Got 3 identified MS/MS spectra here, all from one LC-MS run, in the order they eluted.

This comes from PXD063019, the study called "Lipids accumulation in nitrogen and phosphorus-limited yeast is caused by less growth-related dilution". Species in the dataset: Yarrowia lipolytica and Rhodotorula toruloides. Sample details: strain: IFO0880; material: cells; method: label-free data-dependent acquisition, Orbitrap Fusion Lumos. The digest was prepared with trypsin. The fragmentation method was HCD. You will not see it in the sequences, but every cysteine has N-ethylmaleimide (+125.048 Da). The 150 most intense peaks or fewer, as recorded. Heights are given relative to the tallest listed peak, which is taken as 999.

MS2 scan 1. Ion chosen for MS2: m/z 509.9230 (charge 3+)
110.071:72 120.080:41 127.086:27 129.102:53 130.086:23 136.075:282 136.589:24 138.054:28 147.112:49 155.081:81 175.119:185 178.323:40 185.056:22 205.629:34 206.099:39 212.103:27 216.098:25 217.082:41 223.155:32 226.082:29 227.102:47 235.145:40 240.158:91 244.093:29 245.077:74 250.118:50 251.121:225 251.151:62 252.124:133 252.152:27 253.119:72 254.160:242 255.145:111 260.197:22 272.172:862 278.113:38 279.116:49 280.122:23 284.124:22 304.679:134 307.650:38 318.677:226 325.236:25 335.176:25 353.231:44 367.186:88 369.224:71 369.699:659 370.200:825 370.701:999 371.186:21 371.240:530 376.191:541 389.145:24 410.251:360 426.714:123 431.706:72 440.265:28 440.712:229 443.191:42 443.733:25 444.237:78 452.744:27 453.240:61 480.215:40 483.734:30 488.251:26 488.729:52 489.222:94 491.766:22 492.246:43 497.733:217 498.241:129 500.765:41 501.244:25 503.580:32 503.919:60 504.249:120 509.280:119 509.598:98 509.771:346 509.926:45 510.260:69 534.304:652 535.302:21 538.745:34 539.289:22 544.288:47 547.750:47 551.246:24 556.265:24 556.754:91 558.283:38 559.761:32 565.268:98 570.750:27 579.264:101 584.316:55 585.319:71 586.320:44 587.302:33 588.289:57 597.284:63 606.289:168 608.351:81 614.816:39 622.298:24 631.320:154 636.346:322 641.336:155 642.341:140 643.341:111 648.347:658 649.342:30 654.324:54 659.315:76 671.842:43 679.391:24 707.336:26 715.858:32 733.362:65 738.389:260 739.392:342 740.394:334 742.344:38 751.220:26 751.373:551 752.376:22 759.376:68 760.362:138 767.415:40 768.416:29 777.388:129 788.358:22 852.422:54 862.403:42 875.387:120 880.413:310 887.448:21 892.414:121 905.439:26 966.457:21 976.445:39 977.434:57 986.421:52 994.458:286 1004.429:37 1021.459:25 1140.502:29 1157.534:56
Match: PRVGPEDDNYLPR (secure)
PTMs: none | Chemical formula: C66H102N20O22 | Bonds covered: 9 of 12 | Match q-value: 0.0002 | Residues whose order the peaks leave open: D8-L11
Labelled peaks: 175.12 -> y1 +R, 272.17 -> y2 +P, 136.59 -> y2++, 777.39 -> y6, 892.41 -> y7 +D, 1021.46 -> y8 +E, 559.76 -> y9++ +P, 715.86 -> y12++ +RVG, 254.16 -> b2 +PR, 353.23 -> b3 +V, 410.25 -> b4 +G, 205.63 -> b4++, 636.35 -> b6 +PE, 318.68 -> b6++, 751.37 -> b7 +D, 376.19 -> b7++, 255.15 -> y2-NH3, 759.38 -> y6-H2O, 760.36 -> y6-NH3, 875.39 -> y7-NH3, 1004.43 -> y8-NH3, 551.25 -> y9-NH3++, 579.26 -> y10-H2O++, 707.34 -> y12-NH3++, 733.36 -> b7-H2O, 367.19 -> b7-H2O++, 325.24 -> a3, 608.35 -> a6, 503.92 -> prec-H2O+++, 504.25 -> prec-NH3+++, 509.93 -> prec+++, 284.12 -> GPE internal, 488.25 -> NYLP internal, 136.08 -> immonium Y, 510.26 -> prec+++ iso1, 752.38 -> b7 iso1

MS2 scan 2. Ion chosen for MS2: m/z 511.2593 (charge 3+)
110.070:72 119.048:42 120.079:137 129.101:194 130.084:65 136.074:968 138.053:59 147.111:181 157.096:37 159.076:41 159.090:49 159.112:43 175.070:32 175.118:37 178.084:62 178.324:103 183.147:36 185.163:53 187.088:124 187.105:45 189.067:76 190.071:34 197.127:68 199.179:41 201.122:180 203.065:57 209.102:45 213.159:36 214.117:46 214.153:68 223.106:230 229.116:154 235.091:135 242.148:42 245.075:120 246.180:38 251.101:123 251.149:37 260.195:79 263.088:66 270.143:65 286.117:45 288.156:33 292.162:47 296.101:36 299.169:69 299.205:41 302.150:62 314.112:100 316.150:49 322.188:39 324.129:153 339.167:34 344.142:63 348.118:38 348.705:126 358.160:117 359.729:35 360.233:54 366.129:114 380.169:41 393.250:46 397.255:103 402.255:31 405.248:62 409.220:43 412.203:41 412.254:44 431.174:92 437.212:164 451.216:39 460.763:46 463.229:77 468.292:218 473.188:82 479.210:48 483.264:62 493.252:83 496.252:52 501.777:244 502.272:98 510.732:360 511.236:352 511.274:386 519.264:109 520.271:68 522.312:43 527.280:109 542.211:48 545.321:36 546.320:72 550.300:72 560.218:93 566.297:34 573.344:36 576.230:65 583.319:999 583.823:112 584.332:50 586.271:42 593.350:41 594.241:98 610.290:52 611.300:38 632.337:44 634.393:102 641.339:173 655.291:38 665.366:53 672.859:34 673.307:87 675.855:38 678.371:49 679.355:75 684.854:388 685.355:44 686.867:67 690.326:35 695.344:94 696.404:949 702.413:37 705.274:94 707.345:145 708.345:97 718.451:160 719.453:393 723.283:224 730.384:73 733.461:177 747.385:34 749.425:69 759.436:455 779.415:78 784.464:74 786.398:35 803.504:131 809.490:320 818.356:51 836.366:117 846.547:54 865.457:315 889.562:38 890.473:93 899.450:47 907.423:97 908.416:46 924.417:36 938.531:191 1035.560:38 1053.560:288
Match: YSDLDELIDAHIK (secure)
PTMs: none | Chemical formula: C68H106N16O24 | Bonds covered: 12 of 12 | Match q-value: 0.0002 | Residues whose order the peaks leave open: none
Labelled peaks: 147.11 -> y1 +K, 260.20 -> y2 +I, 397.26 -> y3 +H, 468.29 -> y4 +A, 583.32 -> y5 +D, 292.16 -> y5++, 696.40 -> y6 +I, 348.71 -> y6++, 809.49 -> y7 +L, 405.25 -> y7++, 938.53 -> y8 +E, 1053.56 -> y9 +D, 527.28 -> y9++, 641.34 -> y11++ +DL, 684.85 -> y12++ +S, 251.10 -> b2 +YS, 366.13 -> b3 +D, 479.21 -> b4 +L, 594.24 -> b5 +D, 723.28 -> b6 +E, 836.37 -> b7 +L, 129.10 -> y1-H2O, 130.08 -> y1-NH3, 566.30 -> y5-NH3, 460.76 -> y8-H2O++, 1035.56 -> y9-H2O, 632.34 -> y11-H2O++, 675.86 -> y12-H2O++, 348.12 -> b3-H2O, 576.23 -> b5-H2O, 705.27 -> b6-H2O, 818.36 -> b7-H2O, 223.11 -> a2, 451.22 -> a4, 175.07 -> SD-CO internal, 201.12 -> DL-CO internal, 203.07 -> SD internal, 209.10 -> AH internal, 229.12 -> DL internal, 245.08 -> DE internal, 251.15 -> HI internal, 316.15 -> SDL internal, 322.19 -> AHI internal, 324.13 -> DAH internal, 344.14 -> DLD internal, 358.16 -> LDE internal, 431.17 -> SDLD internal, 437.21 -> IDAH internal, 473.19 -> DLDE internal, 110.07 -> immonium H, 136.07 -> immonium Y, 685.36 -> y12++ iso1

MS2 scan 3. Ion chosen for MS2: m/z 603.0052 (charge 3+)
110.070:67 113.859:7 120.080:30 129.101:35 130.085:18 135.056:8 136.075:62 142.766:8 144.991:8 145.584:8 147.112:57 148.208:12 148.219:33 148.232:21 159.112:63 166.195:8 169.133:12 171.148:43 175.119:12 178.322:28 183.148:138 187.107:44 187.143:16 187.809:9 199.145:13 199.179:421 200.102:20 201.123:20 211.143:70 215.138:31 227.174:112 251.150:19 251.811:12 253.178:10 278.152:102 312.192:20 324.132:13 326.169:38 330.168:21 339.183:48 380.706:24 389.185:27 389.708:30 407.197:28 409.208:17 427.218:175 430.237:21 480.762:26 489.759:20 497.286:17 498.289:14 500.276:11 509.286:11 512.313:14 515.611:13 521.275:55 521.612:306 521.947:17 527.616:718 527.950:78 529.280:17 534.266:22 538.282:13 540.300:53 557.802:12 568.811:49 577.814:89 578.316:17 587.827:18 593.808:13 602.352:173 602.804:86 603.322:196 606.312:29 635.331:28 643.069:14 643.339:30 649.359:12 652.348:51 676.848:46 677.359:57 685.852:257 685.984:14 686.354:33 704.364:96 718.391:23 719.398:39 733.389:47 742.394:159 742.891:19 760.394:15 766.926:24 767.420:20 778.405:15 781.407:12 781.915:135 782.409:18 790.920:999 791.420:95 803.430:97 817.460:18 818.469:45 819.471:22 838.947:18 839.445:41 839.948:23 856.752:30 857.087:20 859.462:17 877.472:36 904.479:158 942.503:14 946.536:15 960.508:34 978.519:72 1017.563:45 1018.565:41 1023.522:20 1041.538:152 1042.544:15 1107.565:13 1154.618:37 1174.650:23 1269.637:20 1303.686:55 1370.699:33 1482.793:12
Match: LIPLTDIHTVTPVEMK (secure)
PTMs: none | Chemical formula: C82H139N19O24S | Bonds covered: 12 of 15 | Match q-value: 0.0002 | Residues whose order the peaks leave open: T11-V13
Labelled peaks: 147.11 -> y1 +K, 278.15 -> y2 +M, 407.20 -> y3 +E, 704.36 -> y6 +TPV, 803.43 -> y7 +V, 904.48 -> y8 +T, 1041.54 -> y9 +H, 521.28 -> y9++, 1154.62 -> y10 +I, 577.81 -> y10++, 1269.64 -> y11 +D, 635.33 -> y11++, 1370.70 -> y12 +T, 685.85 -> y12++, 742.39 -> y13++ +L, 790.92 -> y14++ +P, 527.62 -> y14+++, 227.17 -> b2 +LI, 129.10 -> y1-H2O, 130.09 -> y1-NH3, 389.19 -> y3-H2O, 1023.52 -> y9-H2O, 568.81 -> y10-H2O++, 676.85 -> y12-H2O++, 733.39 -> y13-H2O++, 781.92 -> y14-H2O++, 838.95 -> y15-NH3++, 199.18 -> a2, 183.15 -> IP-CO internal, 187.14 -> LT-CO internal, 201.12 -> TV internal, 211.14 -> IP internal, 215.14 -> LT internal, 251.15 -> IH internal, 312.19 -> PLT internal, 326.17 -> PVE internal, 330.17 -> LTD internal, 427.22 -> PLTD internal, 540.30 -> PLTDI internal, 677.36 -> PLTDIH internal, 110.07 -> immonium H, 527.95 -> y14+++ iso1, 578.32 -> y10++ iso1, 686.35 -> y12++ iso1, 742.89 -> y13++ iso1, 791.42 -> y14++ iso1, 1042.54 -> y9 iso1